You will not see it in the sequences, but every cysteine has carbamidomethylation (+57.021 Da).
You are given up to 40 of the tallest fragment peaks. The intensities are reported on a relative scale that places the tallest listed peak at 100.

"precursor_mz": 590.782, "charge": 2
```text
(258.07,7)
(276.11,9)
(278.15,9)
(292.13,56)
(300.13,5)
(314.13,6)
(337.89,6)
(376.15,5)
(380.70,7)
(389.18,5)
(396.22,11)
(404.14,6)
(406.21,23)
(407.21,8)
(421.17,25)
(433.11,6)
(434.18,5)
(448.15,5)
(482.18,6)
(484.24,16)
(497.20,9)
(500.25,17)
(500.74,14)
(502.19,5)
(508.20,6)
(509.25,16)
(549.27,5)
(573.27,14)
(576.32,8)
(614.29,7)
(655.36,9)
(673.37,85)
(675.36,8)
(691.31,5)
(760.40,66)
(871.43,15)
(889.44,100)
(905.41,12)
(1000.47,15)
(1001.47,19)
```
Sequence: YQESPGIQMK 0.99
Modifications: none
Formula: C51H81N13O17S
Calculated monoisotopic mass: 1179.5594 Da
Source protein: Probable ATP-dependent RNA helicase DDX20 (DDX20, Q9UHI6)
Position in protein: 711-720
Residues the ladder does not order: G6-I7, M9-K10
Identified fragments: y2 +MK 278.15, y3 +Q 406.21, y5 +GI 576.32, y6 +P 673.37, y7 +S 760.40, y7++ 380.70, y8 +E 889.44, y9++ +Q 509.25, b2 +YQ 292.13, b3 +E 421.17, b4 +S 508.20, y3-NH3 389.18, y8-H2O 871.43, y9-NH3 1000.47, y9-H2O++ 500.25, y9-NH3++ 500.74, b3-NH3 404.14, int ESP 314.13, int PGIQ 396.22, y9-NH3 M+1 1001.47

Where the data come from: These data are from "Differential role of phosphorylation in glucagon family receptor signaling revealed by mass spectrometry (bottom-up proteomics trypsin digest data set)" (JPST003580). The sample analysed here came from Homo sapiens. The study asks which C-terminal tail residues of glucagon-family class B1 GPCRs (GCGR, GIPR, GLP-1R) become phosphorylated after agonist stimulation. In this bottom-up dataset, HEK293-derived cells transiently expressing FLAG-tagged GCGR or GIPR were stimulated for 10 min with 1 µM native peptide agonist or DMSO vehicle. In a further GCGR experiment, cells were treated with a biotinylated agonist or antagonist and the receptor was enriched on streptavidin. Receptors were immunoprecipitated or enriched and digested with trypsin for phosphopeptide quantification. Conditions of this sample: strain: FreeStyle 293-F; material: cells; treatment: vehicle (DMSO); time: 10 min. Proteins were cut into peptides with trypsin.